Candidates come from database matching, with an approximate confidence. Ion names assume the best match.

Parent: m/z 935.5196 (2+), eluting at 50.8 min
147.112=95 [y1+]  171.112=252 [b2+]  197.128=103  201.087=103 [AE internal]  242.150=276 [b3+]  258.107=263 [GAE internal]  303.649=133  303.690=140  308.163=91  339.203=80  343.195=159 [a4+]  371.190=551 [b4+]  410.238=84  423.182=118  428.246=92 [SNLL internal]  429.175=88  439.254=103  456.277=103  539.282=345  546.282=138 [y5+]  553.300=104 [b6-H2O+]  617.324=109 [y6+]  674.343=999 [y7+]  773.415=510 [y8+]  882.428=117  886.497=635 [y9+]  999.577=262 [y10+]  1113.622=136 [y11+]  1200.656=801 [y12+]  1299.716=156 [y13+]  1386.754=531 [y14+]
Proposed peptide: LGAELSVSNLLVGANDAVK, 99%
Mods: none; Chemical formula: C81H140N22O28; Error: +2.1 ppm; Explained intensity: 80%; Bonds covered: 14 of 18

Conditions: Species: Burkholderia sp. H5.7(2011). Sample conditions: strain: SRS-46; genome: SAMN08567954; material: cells; treatment: uranyl nitrate; dose: 1000 µM uranium; time: 1 day; medium: 4 M medium with 0.04% yeast extract. The protein sample was treated with trypsin for digestion. Mass spectrometer used: Q Exactive.